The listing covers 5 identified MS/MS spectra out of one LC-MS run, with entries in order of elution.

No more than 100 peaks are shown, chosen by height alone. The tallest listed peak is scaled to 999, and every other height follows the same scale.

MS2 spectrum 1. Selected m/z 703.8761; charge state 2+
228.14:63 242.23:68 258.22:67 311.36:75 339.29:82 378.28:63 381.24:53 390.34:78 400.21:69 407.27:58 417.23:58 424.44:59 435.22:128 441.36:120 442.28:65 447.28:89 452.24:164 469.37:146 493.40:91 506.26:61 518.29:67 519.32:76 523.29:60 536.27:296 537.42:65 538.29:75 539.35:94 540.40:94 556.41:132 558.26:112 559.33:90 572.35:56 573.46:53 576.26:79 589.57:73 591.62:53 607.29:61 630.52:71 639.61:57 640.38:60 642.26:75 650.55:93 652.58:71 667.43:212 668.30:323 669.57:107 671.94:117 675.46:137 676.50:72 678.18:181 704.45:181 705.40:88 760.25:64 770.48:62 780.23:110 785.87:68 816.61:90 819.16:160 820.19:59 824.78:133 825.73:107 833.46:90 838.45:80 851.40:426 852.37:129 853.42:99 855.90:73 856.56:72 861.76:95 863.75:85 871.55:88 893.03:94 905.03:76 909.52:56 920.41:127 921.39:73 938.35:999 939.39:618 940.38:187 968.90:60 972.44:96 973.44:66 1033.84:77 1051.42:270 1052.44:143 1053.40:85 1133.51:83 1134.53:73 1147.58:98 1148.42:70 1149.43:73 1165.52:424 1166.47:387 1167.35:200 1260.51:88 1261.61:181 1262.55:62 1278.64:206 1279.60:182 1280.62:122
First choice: KLNISFPATGCQK
Confidence in the match: good, 85%
Alternatives: n/a
Peak identities:
242.23,b2
258.22,y2-NH3
339.29,b3-NH3
378.28,y3
435.22,y4
441.36,a4
452.24,b4-NH3
469.37,b4
518.29,y5-H2O
519.32,y5-NH3
536.27,y5
537.42,y5 13C
538.29,b5-H2O
539.35,b5-NH3
556.41,b5
607.29,y6
833.46,y8-H2O
851.40,y8
852.37,y8 13C
871.55,b8
920.41,y9-H2O
938.35,y9
939.39,y9 13C
972.44,b9
973.44,b9 13C
1051.42,y10
1052.44,y10 13C
1147.58,y11-H2O
1148.42,y11-H2O 13C
1165.52,y11
1166.47,y11 13C
1260.51,b12
1261.61,y12-NH3
1262.55,y12-NH3 13C
1278.64,y12
1279.60,y12 13C

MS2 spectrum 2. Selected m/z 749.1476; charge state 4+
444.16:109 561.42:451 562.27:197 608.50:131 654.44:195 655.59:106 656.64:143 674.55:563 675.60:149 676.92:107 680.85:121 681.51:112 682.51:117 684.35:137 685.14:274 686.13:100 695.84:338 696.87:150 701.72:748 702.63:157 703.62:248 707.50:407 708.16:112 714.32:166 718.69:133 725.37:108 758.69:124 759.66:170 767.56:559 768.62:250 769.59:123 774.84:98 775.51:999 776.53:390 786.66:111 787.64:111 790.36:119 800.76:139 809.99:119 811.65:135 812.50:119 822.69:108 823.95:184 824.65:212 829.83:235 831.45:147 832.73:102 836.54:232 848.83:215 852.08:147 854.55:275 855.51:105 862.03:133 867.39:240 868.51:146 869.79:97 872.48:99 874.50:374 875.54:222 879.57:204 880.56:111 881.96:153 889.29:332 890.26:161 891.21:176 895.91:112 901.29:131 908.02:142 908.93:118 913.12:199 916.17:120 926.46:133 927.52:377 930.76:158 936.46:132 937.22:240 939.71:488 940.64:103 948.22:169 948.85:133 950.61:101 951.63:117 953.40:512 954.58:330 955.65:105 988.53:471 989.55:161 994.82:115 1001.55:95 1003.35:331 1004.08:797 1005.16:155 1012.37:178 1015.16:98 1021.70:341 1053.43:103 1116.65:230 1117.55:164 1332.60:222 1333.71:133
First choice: [+42.0106]-ACARPLISVYSEKGESSGKNVTLPAVFK
Confidence in the match: good, 90%
Alternatives: n/a
Peak identities:
444.16,b4
561.42,y5
562.27,y5 13C
654.44,b6
655.59,b6 13C
674.55,y6
675.60,y6 13C
707.50,b20 3+
759.66,b14 2+
767.56,b7 or y15 2+
775.51,y7
776.53,y7 13C
823.95,b15 2+
831.45,y16 2+
836.54,b8-H2O
854.55,b8
855.51,b8 13C
867.39,b16 2+
874.50,y8
875.54,y8 13C
939.71,y18 2+ or b18 2+
953.40,b9
954.58,b9 13C
988.53,y9
989.55,y9 13C
1003.35,b19 2+
1116.65,y10 or b10
1332.60,b12
1333.71,b12 13C

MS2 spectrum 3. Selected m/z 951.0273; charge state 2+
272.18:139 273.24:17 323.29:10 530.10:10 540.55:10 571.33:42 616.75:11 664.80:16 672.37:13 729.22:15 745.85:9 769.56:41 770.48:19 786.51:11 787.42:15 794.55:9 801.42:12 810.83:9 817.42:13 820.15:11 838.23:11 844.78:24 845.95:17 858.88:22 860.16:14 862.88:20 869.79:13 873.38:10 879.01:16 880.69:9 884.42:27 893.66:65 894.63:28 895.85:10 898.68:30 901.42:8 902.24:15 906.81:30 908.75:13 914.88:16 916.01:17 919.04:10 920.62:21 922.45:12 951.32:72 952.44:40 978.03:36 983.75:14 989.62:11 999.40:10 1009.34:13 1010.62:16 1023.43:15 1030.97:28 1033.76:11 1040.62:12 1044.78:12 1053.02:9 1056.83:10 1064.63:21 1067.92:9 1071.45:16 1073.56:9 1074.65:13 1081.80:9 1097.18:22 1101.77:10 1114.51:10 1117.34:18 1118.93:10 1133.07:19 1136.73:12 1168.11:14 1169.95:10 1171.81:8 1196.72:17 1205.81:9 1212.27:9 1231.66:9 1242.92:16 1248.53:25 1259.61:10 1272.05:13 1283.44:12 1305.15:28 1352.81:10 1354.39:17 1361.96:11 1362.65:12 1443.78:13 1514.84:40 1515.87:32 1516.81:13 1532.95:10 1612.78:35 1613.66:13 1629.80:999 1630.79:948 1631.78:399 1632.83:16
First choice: DILIQYDRTLLVADPR
Confidence in the match: firm, 98%
Alternatives: n/a
Peak identities:
272.18,y2
884.42,y8
893.66,y15 2+
1514.84,b13
1515.87,b13 13C
1612.78,b14-NH3
1613.66,b14-NH3 13C
1629.80,b14
1630.79,b14 13C

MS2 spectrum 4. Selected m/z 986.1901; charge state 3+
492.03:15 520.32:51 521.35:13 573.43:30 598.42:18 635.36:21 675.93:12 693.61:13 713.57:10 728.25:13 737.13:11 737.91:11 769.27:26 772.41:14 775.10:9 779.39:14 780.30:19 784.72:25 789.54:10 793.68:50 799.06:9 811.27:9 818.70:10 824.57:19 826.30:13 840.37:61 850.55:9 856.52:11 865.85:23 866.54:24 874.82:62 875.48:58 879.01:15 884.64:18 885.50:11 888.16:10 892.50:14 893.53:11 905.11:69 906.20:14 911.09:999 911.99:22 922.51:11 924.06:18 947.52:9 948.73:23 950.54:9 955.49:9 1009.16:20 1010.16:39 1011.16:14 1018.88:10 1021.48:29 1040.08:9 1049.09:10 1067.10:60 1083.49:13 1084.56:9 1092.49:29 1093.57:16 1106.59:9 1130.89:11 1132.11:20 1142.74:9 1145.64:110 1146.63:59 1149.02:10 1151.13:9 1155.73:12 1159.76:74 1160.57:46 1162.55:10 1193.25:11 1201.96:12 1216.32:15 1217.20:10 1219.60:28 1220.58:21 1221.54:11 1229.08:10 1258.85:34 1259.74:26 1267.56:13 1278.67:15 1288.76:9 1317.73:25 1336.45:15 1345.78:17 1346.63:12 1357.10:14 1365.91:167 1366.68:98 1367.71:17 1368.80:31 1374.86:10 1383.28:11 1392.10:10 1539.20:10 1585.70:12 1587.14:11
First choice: LIPDSIGKDIEKACQSIYPLHDVFVR
Confidence in the match: good, 90%
Alternatives: n/a
Peak identities:
520.32,y4
521.35,y4 13C
573.43,y9 2+
635.36,y5
911.09,y24 3+
948.73,y25 3+
1067.10,y18 2+
1145.64,y9
1146.63,y9 13C
1159.76,y20 2+
1258.85,y10
1365.91,y24 2+

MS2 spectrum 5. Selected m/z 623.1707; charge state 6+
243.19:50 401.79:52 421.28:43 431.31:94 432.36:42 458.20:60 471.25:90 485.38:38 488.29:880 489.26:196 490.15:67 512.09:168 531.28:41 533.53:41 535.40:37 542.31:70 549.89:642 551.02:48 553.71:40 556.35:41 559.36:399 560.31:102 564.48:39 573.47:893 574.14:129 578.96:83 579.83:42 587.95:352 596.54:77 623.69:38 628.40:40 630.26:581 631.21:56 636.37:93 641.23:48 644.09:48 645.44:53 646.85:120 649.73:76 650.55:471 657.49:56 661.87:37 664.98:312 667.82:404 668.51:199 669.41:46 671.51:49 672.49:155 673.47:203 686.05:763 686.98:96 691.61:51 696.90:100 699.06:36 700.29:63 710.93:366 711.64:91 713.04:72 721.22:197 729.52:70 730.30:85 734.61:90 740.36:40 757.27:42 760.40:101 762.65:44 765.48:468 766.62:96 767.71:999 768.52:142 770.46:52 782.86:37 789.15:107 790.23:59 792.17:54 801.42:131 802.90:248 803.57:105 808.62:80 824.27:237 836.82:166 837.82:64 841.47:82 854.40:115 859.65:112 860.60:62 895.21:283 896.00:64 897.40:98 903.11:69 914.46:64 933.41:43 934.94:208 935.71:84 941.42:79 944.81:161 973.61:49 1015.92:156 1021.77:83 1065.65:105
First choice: KGNYAERVGAGAPVYLAAVLEYLTAEILELAGNAAR
Confidence in the match: firm, 99%
Alternatives: n/a
Peak identities:
431.31,y4
471.25,y5-NH3
488.29,y5
489.26,y5 13C
559.36,y6
560.31,y6 13C
578.96,y11 2+ or b12-H2O 2+
587.95,b12 2+
630.26,b19 3+
636.37,b13 2+
664.98,y13 2+
667.82,b20 3+
672.49,y7
686.05,b14 2+
710.93,b21 3+
765.48,b22 3+
767.71,b15 2+
801.42,y8
802.90,y15 2+ or b23 3+
824.27,b16 2+
859.65,b17 2+
895.21,b18 2+
914.46,y9
944.81,b19 2+
973.61,y18 2+
1021.77,b29 3+
1065.65,b21 2+

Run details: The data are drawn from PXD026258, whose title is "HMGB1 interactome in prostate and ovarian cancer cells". Organism: Homo sapiens. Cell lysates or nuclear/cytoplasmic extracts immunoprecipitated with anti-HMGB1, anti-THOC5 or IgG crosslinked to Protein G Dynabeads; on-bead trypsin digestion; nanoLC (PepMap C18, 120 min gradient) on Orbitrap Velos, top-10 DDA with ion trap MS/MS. Recorded for this sample: material: cancer cells. Digestion: trypsin. Spectra were recorded on LTQ Orbitrap Velos using CID fragmentation. Low-resolution MS/MS; allow 0.5 m/z on fragment masses.